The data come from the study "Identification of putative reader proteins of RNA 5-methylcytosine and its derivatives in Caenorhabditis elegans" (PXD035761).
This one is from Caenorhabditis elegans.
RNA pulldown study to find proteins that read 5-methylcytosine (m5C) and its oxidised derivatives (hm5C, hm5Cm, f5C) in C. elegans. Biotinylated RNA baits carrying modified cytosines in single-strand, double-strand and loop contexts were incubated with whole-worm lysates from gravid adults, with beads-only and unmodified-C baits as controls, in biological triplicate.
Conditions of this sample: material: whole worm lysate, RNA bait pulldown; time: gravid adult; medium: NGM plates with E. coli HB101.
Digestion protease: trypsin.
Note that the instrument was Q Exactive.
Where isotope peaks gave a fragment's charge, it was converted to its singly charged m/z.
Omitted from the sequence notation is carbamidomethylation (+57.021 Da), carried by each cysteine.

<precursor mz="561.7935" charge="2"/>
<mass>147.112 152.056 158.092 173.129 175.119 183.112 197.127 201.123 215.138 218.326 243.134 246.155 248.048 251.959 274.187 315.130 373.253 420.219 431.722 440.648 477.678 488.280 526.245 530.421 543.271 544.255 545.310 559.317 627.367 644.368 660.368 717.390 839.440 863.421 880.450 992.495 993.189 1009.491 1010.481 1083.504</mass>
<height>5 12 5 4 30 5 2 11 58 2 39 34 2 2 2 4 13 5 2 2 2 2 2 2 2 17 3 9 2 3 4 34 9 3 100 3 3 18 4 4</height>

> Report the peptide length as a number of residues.
Length: 10 residues.

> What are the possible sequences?
IEYGTADVVR, probability 99%

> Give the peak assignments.
- y8, 880.450
- a2, 215.138
- b2, 243.134
- y7, 717.390
- y1, 175.119
- y9, 1009.491
- y3, 373.253
- y5, 559.317
- y1-NH3, 158.092
- y6, 660.368
- y8-NH3, 863.421
- y4, 488.280
- y8-H2O^2, 431.722
- y2, 274.187

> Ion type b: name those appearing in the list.
b2.

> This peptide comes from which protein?
Nucleic acid-binding, OB-fold protein (CELE_D1007.8, Q9TXQ8), residues 27 to 36.

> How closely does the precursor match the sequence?
Theory gives m/z 561.7931; the error is then +0.7 ppm.